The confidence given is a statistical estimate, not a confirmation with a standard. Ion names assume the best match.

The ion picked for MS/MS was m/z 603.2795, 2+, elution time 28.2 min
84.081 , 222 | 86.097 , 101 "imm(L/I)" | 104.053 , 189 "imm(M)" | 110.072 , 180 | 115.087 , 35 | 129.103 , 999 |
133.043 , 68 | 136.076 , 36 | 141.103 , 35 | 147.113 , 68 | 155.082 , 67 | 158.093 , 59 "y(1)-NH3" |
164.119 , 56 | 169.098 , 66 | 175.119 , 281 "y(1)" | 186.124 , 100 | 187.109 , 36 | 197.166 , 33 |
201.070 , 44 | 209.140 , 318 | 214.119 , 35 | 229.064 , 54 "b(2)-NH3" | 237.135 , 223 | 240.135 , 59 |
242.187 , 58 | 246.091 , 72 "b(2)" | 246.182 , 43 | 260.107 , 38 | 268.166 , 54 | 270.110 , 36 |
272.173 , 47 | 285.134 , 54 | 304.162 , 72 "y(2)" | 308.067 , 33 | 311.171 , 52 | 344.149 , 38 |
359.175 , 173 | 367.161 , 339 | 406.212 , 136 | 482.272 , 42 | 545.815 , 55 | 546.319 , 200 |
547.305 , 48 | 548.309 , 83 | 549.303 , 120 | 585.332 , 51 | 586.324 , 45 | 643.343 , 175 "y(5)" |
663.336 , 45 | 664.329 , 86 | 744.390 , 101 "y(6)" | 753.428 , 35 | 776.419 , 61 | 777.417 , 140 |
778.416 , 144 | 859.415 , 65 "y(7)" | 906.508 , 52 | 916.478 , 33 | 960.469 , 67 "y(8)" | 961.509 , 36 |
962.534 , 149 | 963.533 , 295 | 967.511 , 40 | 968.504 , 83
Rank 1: MNTDTPLEER
ID confidence: 99%
Molecular formula: C48H80N14O20S | Calculated monoisotopic mass: 1204.5394 Da | Share of listed intensity explained: 18% | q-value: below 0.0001 | Order taken from the database: M1-N2, P6-E8

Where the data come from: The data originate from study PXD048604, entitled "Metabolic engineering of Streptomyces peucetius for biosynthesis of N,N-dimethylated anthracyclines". Species: Streptomyces peucetius subsp. caesius. Digest: trypsin. MS2 spectra: HCD, acquired on Q Exactive HF.